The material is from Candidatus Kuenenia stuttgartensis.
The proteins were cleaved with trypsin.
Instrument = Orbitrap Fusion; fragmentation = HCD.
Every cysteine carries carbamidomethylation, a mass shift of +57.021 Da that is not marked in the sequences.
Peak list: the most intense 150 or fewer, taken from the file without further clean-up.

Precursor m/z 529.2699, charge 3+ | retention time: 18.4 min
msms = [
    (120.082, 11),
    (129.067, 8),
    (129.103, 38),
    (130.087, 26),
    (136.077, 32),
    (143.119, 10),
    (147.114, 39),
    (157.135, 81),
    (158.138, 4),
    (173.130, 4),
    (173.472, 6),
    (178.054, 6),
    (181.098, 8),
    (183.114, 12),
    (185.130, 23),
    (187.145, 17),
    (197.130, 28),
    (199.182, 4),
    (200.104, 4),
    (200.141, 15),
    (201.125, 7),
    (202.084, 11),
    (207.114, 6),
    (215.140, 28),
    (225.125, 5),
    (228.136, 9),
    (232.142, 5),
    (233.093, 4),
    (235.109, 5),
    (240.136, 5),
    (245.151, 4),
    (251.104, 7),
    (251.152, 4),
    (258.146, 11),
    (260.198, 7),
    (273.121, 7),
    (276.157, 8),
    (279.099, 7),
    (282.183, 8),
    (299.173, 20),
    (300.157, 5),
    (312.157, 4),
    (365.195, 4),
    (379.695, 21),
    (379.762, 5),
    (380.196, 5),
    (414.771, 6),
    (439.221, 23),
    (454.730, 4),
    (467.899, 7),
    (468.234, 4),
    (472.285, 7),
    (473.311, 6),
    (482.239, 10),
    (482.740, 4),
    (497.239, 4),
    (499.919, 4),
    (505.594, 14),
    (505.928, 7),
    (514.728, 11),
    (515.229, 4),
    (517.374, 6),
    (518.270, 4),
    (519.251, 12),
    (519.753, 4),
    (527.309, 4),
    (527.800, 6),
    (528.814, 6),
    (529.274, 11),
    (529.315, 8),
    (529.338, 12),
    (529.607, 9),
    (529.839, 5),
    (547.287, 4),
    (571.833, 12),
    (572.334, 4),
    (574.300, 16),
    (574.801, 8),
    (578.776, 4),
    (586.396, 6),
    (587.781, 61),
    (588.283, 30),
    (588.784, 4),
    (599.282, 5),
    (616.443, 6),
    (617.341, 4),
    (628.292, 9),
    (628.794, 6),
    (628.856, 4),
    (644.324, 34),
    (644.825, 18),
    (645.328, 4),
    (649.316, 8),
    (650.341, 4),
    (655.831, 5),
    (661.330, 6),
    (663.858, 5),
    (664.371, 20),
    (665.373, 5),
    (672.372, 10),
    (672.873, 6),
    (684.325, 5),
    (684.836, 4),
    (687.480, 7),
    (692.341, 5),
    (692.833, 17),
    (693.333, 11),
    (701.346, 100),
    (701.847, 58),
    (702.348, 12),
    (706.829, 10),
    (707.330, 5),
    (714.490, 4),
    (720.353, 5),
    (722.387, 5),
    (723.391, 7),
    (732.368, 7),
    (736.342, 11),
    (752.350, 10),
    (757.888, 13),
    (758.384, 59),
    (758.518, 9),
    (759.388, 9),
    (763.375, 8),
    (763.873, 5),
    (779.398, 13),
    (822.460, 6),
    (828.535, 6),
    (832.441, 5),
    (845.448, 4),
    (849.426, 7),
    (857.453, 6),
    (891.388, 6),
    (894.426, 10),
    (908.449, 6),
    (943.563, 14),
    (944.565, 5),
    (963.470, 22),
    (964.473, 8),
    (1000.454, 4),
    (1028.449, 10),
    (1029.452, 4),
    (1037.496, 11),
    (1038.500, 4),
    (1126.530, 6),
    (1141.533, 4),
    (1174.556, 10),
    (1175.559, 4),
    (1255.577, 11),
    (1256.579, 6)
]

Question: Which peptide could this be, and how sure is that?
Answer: ALNLHERPTDYEK
Confidence: 0.99
Alternative assignments: -

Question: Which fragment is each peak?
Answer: y11++ = 701.35 | a2 = 157.14 | y9++ = 587.78 | y11++ iso1 = 701.85 | y1 = 147.11 | y1-H2O = 129.10 | y10++ = 644.32 | imm(Y) = 136.08 | y9++ iso1 = 588.28 | y1-NH3 = 130.09 | b2 = 185.13 | y3 = 439.22 | b3 = 299.17 | y10++ iso1 = 644.83 | y11-NH3++ = 692.83 | b10++ = 574.30 | LN-CO internal = 200.14 | y12+++ = 505.59 | y12++ = 757.89 | y8++ = 519.25 | y11++ iso2 = 702.35 | prec+++ = 529.27 | y8 = 1037.50 | y11-NH3++ iso1 = 693.33 | y2-H2O = 258.15 | y6 = 752.35 | y9 = 1174.56 | LN internal = 228.14 | prec+++ iso1 = 529.61 | b10++ iso1 = 574.80 | y2 = 276.16 | DY-CO internal = 251.10 | DY internal = 279.10 | y12+++ iso1 = 505.93 | y11+++ = 467.90 | b6-NH3 = 661.33 | y7 = 908.45 | b12++ = 720.35 | y11-H2O++ = 692.34 | LHE internal = 380.20 | b11++ = 655.83 | y7++ = 454.73 | y9-H2O++ = 578.78 | y9 iso1 = 1175.56 | y11+++ iso1 = 468.23 | y8 iso1 = 1038.50 | NLH internal = 365.20 | y8++ iso1 = 519.75 | a2 iso1 = 158.14 | LH internal = 251.15 | y10++ iso2 = 645.33 | y9++ iso2 = 588.78